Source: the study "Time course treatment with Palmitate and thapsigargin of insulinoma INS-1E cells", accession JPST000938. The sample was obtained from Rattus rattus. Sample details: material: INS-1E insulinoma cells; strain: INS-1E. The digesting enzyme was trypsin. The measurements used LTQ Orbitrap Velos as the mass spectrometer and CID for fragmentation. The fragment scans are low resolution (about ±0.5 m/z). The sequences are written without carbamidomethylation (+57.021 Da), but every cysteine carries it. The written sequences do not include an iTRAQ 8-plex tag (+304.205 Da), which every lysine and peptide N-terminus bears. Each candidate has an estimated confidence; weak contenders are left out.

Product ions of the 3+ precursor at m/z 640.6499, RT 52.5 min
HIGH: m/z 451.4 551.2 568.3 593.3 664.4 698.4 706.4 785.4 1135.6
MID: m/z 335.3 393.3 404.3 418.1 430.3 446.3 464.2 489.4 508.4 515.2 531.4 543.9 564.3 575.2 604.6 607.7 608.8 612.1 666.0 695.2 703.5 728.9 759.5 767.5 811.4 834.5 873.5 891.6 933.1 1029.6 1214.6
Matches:
- VM(ox)FSPFGQIEECR [0.99]
Modified residues: oxidation on M2; Monoisotopic mass: 1918.9224 Da; Share of listed intensity explained: 76%; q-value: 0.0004; Neutral mass: 1918.928 Da
Annotated peaks:
335.3 y2
393.3 b4^2
404.3 b1
418.1 y6^2
446.3 y7^2
464.2 y3
515.2 b6^2
543.9 b7^2
568.3 y9^2
575.2 y4-H2O
593.3 y4
607.7 b8^2
612.1 y10^2
664.4 b9^2
698.4 b3
706.4 y5
728.9 b10^2
767.5 b4-H2O
785.4 b4
834.5 y6
873.5 b12^2
891.6 y7
1029.6 b6
1135.6 y9
1214.6 b8